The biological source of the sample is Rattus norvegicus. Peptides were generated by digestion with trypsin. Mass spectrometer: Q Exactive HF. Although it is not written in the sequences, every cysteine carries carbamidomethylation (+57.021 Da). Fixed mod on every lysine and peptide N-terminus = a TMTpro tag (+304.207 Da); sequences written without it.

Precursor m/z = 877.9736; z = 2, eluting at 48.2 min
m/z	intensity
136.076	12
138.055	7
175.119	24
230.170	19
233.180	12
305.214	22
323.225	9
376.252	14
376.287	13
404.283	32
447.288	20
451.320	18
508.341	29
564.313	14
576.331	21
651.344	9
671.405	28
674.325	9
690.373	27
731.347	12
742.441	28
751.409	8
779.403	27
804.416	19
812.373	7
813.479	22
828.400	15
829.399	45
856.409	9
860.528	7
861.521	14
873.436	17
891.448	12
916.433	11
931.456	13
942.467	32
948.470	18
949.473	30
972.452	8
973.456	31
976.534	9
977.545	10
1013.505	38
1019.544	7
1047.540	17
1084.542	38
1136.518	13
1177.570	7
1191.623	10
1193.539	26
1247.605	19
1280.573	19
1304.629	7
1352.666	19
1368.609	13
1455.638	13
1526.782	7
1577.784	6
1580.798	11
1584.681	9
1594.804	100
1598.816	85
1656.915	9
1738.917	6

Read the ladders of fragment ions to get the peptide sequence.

Charge 2+ and m/z 877.9736 put the neutral mass of the precursor at 1753.933 Da.

y ions read from the C-terminal end; the starting point is water plus a proton (19.018):
y1 451.320: +432.302 = K(+304.21)
y2 508.341: +57.021 = G
y3 671.405: +163.064 = Y
y4 742.441: +71.036 = A
y5 813.479: +71.038 = A
y6 976.534: +163.055 = Y
y8 1191.623: +215.089 = a mass that would fit N + T, or Q + S
The gap from the last y ion to the whole peptide (MH+) is 563.32, which corresponds to a mass that would fit C(+57.02) + V, or M + Q, after taking off the terminal +304.21

b ladder, read from the N-terminal end, beginning with a proton (1.007):
b1 404.283: +403.276 = V with the terminal +304.21
b2 564.313: +160.030 = C(+57.02)
b3 651.344: +87.031 = S
b4 779.403: +128.059 = Q
b5 942.467: +163.064 = Y
b6 1013.505: +71.038 = A
b7 1084.542: +71.037 = A
b8 1247.605: +163.063 = Y
b9 1304.629: +57.024 = G
From the last b ion to the whole peptide (MH+ - H2O): 432.30 = K(+304.21)

Sequence matched: VCSQYAAYGK (theoretical mass 1753.932 Da).

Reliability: 0.99
Peak identities:
136.076	imm Y
305.214	tag ion
376.287	a1
404.283	b1
451.320	y1
508.341	y2
564.313	b2
651.344	b3
671.405	y3
742.441	y4
751.409	a4
779.403	b4
813.479	y5
942.467	b5
976.534	y6
977.545	y6 M+1
1013.505	b6
1084.542	b7
1191.623	y8
1247.605	b8
1304.629	b9
Likely also present: AAENNSGVESSSGYGSPGPTWDR (3+), giving y1 175.119, b2 447.288, b3 576.331, y5 674.325, b4 690.373, y6 731.347, b5 804.416, y7 828.400, b6 891.448, b7 948.470, y9 972.452, b8 1047.540